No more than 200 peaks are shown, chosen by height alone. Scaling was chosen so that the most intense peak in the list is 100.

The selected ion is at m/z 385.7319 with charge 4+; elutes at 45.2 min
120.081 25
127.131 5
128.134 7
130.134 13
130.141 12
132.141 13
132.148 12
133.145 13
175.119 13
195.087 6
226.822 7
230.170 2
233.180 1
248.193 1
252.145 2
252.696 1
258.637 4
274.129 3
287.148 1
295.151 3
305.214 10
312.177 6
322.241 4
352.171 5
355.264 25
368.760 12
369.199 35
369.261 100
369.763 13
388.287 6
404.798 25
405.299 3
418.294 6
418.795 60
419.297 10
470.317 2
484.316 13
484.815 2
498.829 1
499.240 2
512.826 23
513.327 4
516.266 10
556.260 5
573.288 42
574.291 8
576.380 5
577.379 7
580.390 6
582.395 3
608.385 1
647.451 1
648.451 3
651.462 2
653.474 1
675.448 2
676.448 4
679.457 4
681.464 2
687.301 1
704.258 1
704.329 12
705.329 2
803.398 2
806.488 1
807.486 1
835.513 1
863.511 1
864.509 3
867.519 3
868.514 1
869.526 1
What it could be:
* [TMTpro]-K[TMTpro]VMGFGHR (prob. 99%)
Monoisotopic mass: 1538.9001 Da
Error: -1.0 ppm
Intensity explained: 76%
Backbone bonds with an ion: 7 of 7
From protein: Citrate synthase (cit, Q6MK98)
Protein positions: 267-274
Neutral mass: 1538.898 Da
Peak identities:
120.081: immonium F
127.131: reporter
128.134: reporter
130.134: reporter
130.141: reporter
132.141: reporter
132.148: reporter
133.145: reporter
175.119: y1
195.087: int. GH
258.637: y4 2+
287.148: y5 2+
295.151: y2-NH3
305.214: cleaved tag
312.177: y2
352.171: y3-NH3
369.199: y3
369.261: b1 2+
369.763: b1 2+ iso1
418.795: b2 2+
419.297: b2 2+ iso1
484.316: b3 2+
484.815: b3 2+ iso1
499.240: y4-NH3
512.826: b4 2+
513.327: b4 2+ iso1
516.266: y4
556.260: y5-NH3
573.288: y5
574.291: y5 iso1
687.301: y6-NH3
704.329: y6
705.329: y6 iso1
803.398: y7

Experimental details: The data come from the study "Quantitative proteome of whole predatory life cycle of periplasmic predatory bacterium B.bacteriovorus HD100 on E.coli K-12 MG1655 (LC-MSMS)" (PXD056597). Sample from Bdellovibrio bacteriovorus HD100. Experimental condition: strain: HD100 and K-12 MG1655; material: cell pellet; genotype: wild type; medium: Ca/HEPES buffer. The proteins underwent trypsin digestion. Acquisition instrument: Orbitrap Fusion Lumos.